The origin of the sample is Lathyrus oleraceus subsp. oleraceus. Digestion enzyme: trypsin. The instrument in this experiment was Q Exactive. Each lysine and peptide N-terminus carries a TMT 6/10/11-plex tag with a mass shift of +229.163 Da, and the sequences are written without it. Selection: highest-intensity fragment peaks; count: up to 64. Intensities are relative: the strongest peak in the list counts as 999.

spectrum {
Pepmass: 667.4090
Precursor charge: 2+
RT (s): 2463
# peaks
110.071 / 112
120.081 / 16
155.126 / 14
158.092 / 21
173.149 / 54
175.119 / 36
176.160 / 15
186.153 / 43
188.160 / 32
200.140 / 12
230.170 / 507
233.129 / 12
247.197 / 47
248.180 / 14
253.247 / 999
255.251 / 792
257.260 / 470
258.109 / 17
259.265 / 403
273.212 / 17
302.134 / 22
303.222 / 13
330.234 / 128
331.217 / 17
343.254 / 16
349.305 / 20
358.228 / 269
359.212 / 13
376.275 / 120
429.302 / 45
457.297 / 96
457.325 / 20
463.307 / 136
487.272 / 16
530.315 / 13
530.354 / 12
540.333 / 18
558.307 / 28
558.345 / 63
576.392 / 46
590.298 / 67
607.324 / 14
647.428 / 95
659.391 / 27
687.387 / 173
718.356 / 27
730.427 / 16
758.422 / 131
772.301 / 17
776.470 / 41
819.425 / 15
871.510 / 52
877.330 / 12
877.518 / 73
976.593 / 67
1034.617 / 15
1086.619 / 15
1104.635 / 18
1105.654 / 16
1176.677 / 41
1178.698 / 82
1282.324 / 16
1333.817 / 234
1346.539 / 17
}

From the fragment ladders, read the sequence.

The neutral mass of the precursor (m/z 667.4090, 2+) is 1332.803 Da.

Series: y; read from: C-terminus; start: water plus a proton (19.018):
y1 376.275: +357.257 = K(+229.16)
y2 463.307: +87.032 = S
y3 576.392: +113.085 = L/I
y4 647.428: +71.036 = A
y5 776.470: +129.042 = E
y6 877.518: +101.048 = T
y7 976.593: +99.075 = V
What is left from the last y ion to MH+: 357.22 = Q with the terminal +229.16

b series, reading in from the N-terminus, initial value a proton (1.007):
b1 358.228: +357.221 = Q with the terminal +229.16
b2 457.297: +99.069 = V
b3 558.345: +101.048 = T
b4 687.387: +129.042 = E
b5 758.422: +71.035 = A
b6 871.510: +113.088 = L/I
From the final b ion to the full peptide (MH+, water subtracted): 444.29 = a gap that could be K(+229.16) + S

Record: peptide QVTEALSK, matched; mass 1332.802 Da, calculated. The mass differences alone cannot distinguish L from I.

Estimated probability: 99%
Ions assigned: y1 at 376.28, y2 at 463.31, y3 at 576.39, y4 at 647.43, y5 at 776.47, y6 at 877.52, y7 at 976.59, b1 at 358.23, b2 at 457.30, b3 at 558.35, b4 at 687.39, b5 at 758.42, b6 at 871.51, b3-H2O at 540.33, a1 at 330.23, a2 at 429.30, a3 at 530.35, a4 at 659.39, a5 at 730.43, int TEA at 302.13, cleaved tag at 230.17